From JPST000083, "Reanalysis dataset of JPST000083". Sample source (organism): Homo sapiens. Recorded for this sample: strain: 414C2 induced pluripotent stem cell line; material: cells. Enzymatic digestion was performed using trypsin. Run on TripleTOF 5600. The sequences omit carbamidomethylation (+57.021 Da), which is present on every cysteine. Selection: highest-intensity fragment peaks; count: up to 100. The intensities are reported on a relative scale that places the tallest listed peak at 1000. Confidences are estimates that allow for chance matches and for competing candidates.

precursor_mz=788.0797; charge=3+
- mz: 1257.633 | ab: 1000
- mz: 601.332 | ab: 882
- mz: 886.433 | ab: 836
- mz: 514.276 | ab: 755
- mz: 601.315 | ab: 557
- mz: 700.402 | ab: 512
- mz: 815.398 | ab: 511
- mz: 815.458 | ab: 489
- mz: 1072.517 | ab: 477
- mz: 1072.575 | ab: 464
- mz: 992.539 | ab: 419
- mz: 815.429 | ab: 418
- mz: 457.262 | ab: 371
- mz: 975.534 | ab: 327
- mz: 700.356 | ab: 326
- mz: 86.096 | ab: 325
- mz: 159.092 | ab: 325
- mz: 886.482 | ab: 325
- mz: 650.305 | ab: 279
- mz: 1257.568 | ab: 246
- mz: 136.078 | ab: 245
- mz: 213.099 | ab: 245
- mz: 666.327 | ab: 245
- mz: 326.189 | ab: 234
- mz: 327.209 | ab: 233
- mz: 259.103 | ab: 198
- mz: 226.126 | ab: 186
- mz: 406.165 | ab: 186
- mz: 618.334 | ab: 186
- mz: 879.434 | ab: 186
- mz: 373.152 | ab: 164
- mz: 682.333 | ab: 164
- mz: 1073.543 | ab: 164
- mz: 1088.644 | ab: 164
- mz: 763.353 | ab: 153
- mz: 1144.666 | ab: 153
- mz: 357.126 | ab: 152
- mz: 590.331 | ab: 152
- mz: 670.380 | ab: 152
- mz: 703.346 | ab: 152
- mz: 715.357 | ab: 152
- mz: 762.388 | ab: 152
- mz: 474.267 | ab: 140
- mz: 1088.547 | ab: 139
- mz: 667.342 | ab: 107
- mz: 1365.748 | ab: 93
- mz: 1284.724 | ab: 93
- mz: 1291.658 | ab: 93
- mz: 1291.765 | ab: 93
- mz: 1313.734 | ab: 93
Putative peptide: FSGNFLVNLLGQWADVSGGGPAR
Assignment confidence: 90%
PTMs: none
Chemical formula: C107H160N30O31
Calculated monoisotopic mass: 2361.1866 Da
Bond coverage: 9 of 22
Protein: Protein transport protein Sec61 subunit alpha isoform 2 (SEC61A2, Q9H9S3)
Species: Homo sapiens
Residues the ladder does not order: F1-N4, F5-L6, V7-N8, L10-Q12, D15-V16, G18-R23
Peak annotations: 86.096 Imm-L/I, 159.092 Imm-W, 259.103 internal-SGN, 326.189 y3-17, 373.152 internal-WAD, 406.165 b4, 514.276 y6, 601.315 y7, 666.327 b6, 815.398 y9, 879.434 b8, 886.433 y10, 992.539 b9, 1072.517 y11